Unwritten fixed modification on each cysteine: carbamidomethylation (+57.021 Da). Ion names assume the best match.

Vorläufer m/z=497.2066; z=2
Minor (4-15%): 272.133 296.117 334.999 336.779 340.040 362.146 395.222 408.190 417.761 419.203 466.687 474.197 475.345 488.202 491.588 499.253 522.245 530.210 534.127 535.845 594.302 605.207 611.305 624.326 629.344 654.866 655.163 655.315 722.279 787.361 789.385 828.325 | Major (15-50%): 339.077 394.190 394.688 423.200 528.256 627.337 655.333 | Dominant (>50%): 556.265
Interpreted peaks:
* 272.13 = b(2)
* 339.08 = y(2)
* 408.19 = b(6) 2+
* 419.20 = b(3)
* 488.20 = parent-H2O 2+
* 556.27 = b(4)
* 627.34 = a(5)
* 655.33 = b(5)
* 722.28 = y(5)
Rank 1: DRFHVCC
Confidence: fairly confident
Mass error: +3.0 ppm
Intensity explained: 42%
Termini: one end was not made by the enzyme
Residues the ladder does not order: D1-R2

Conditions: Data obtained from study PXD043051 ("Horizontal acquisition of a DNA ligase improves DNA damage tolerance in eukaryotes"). This sample is of Adineta vaga origin. Conditions of this sample: material: whole animal soluble protein extract. Proteins were cut into peptides with trypsin. Data were collected on timsTOF Pro.